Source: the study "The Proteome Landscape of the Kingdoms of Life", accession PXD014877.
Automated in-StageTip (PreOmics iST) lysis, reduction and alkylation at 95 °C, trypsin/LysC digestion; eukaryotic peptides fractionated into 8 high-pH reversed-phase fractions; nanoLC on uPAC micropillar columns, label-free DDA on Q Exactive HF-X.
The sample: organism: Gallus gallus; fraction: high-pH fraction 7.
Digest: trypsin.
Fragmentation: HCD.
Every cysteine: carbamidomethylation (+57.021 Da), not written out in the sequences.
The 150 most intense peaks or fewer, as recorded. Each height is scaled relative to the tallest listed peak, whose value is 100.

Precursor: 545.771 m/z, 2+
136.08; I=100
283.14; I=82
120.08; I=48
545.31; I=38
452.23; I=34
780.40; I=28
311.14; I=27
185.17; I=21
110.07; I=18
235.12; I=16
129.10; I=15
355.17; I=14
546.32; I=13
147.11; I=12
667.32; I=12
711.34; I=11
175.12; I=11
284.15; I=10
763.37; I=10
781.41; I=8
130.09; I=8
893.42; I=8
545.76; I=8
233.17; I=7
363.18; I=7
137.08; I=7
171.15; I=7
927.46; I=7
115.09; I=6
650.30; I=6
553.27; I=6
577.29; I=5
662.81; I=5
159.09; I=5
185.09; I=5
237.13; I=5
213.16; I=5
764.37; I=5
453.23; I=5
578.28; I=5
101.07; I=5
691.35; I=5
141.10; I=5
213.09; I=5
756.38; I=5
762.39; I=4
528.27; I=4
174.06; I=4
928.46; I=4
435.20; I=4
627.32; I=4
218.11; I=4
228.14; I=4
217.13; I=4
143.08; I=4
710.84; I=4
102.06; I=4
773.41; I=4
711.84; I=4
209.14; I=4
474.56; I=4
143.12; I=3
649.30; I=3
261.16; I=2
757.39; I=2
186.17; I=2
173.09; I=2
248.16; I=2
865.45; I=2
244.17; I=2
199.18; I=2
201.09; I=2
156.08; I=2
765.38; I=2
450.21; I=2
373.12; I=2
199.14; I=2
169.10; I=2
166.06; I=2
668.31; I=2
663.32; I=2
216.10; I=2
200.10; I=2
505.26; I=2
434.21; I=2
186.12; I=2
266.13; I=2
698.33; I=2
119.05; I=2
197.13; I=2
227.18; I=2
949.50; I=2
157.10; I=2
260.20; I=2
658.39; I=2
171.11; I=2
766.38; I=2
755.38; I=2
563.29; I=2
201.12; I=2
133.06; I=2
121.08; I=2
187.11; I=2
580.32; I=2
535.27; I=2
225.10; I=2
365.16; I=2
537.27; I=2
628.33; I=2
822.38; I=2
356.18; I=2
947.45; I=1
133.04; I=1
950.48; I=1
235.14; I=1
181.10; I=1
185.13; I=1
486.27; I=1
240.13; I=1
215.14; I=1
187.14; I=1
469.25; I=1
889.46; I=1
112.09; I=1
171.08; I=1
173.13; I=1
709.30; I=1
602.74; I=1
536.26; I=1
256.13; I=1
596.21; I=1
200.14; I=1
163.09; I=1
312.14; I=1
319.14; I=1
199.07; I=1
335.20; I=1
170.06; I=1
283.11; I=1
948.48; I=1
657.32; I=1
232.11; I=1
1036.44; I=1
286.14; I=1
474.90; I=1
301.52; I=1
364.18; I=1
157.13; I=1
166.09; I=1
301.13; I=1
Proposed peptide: YFLNTPHQA
ID confidence: 0.99
Mods: none
Chemical formula: C51H71N13O14
Monoisotopic mass: 1089.5243 Da
Matched intensity: 57%
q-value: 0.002
Protein's organism: Gallus gallus
Cleavage: one end was not made by the enzyme
Marked peaks: 136.08 = immonium Y; 283.14 = a(2)+; 120.08 = immonium F; 452.23 = y(4)+; 780.40 = y(7)+; 311.14 = b(2)+; 110.07 = immonium H; 235.12 = int. PH; 355.17 = y(3)+; 667.32 = y(6)+; 284.15 = a(2)+ 13C; 763.37 = y(7)-NH3+; 781.41 = y(7)+ 13C; 233.17 = int. FL-CO; 363.18 = int. PHQ; 137.08 = immonium Y 13C; 927.46 = y(8)+; 650.30 = y(6)-NH3+; 553.27 = y(5)+; 764.37 = y(7)-NH3+ 13C; 453.23 = y(4)+ 13C; 101.07 = immonium Q; 762.39 = y(7)-H2O+; 928.46 = y(8)+ 13C; 435.20 = y(4)-NH3+; 218.11 = y(2)+; 228.14 = int. LN; 649.30 = y(6)-H2O+; 261.16 = int. FL; 201.09 = y(2)-NH3+; 765.38 = y(7)-NH3+ 13C2; 216.10 = int. NT; 200.10 = y(2)-H2O+; 434.21 = y(4)-H2O+; 266.13 = int. HQ; 766.38 = y(7)-NH3+ 13C3; 121.08 = immonium F 13C; 535.27 = y(5)-H2O+; 356.18 = y(3)+ 13C; 200.14 = int. LN-CO; 312.14 = b(2)+ 13C